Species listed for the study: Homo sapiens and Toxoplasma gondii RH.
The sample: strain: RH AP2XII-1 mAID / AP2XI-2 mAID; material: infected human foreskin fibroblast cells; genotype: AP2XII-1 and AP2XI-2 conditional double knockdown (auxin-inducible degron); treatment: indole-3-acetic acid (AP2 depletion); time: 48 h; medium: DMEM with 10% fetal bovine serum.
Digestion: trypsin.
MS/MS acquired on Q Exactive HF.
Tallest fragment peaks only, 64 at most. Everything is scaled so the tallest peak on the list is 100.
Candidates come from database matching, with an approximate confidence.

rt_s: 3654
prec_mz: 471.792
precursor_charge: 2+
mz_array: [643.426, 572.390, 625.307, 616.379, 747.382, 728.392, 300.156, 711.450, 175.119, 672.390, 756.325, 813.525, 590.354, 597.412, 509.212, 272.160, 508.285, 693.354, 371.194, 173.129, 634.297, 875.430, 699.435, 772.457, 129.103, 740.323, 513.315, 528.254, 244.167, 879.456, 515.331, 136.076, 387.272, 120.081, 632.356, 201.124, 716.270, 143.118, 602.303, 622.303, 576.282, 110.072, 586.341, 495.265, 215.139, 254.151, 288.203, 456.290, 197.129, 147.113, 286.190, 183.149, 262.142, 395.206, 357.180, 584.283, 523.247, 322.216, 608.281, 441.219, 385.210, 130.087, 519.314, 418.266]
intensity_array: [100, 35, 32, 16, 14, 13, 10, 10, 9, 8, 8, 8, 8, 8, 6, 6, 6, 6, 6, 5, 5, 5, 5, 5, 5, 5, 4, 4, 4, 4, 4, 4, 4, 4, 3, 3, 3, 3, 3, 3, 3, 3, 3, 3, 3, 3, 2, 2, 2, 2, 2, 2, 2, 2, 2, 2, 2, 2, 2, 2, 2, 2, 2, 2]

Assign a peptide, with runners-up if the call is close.
1. (+42.01)-SGIAVGLKR, probable, 95%

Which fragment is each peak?
y(6) at 643.43; y(5) at 572.39; b(3) at 300.16; y(1) at 175.12; y(8) at 813.53; a(3) at 272.16; b(4) at 371.19; y(4)-NH3 at 456.29; y(2)-NH3 at 286.19; y(6)++ at 322.22

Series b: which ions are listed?
b3 and b4.

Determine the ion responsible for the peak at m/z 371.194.
Peak at m/z 371.194, assigned b(4): the first 4 residues (SGIA), charge 1+.

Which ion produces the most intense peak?
It is y(6) at m/z 643.426: the last 6 residues (AVGLKR), charge 1+.

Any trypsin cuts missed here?
1, located after K8.